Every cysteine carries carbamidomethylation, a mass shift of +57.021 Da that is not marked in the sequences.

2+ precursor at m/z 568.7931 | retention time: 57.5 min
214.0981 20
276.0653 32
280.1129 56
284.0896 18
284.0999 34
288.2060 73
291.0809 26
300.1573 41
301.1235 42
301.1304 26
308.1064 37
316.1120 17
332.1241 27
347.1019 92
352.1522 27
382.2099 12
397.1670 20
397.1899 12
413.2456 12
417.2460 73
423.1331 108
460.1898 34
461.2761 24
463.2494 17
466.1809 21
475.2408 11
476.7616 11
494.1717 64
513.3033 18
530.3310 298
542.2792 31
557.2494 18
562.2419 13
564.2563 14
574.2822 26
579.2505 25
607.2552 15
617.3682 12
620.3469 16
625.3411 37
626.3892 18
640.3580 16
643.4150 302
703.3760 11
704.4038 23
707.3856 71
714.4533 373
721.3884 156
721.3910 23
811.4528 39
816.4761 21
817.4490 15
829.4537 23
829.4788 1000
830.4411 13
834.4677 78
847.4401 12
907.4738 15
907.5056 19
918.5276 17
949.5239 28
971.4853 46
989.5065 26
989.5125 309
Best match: FCDALIEIR (very strong)
Mods: only the fixed ones | Precursor error: +1.8 ppm | Explained intensity: 64% | Backbone bonds with an ion: 7 of 8 | Neutral mass: 1135.572 Da | Order taken from the database: I8-R9
Fragment matches: int. CD at 276.0653 | a2 at 280.1129 | y2 at 288.2060 | int. DAL at 300.1573 | b2 at 308.1064 | int. CDA at 347.1019 | y3 at 417.2460 | b3 at 423.1331 | int. CDAL at 460.1898 | b4 at 494.1717 | y4-NH3 at 513.3033 | y4 at 530.3310 | b5 at 607.2552 | y5-NH3 at 626.3892 | y5 at 643.4150 | y6 at 714.4533 | y7 at 829.4788 | y8 at 989.5065

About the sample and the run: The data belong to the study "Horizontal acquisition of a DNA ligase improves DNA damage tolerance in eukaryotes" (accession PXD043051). Source species: Adineta vaga. Recorded for this sample: material: whole animal soluble protein extract. The enzyme used for digestion was trypsin. MS used: timsTOF Pro.